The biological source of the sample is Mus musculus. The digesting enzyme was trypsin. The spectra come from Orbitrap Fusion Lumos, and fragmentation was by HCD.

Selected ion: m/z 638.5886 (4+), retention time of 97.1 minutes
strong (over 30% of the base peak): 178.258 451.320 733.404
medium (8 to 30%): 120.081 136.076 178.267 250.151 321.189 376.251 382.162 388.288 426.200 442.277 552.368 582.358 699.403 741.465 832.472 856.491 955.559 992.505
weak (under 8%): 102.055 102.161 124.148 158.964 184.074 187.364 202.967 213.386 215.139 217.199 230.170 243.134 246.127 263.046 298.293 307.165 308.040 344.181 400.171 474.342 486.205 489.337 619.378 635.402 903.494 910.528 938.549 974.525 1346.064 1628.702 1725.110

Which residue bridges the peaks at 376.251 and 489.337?
That is a gap of 113.086, so it matches leucine or isoleucine (L/I) (residue mass 113.084).

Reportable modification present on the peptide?
Yes, modified as follows: a TMTpro tag on the N-terminus, carbamidomethylation on C6, oxidation on M15 and a TMTpro tag on K17.

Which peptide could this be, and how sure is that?
- [TMTpro]-ALEDVC[Carbamidomethyl]IETIEAGFM[Oxidation]TK[TMTpro] [confident, 99%]

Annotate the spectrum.
imm(E) (102.06), imm(F) (120.08), internal IET (344.18), b1+ (376.25), y1+ (451.32), b2+ (489.34), y2+ (552.37), y3-CH4SO+ (635.40), y3+ (699.40), b4+ (733.40), b5+ (832.47), y5+ (903.49), y6-CH4SO+ (910.53), y6+ (974.53), b6+ (992.51)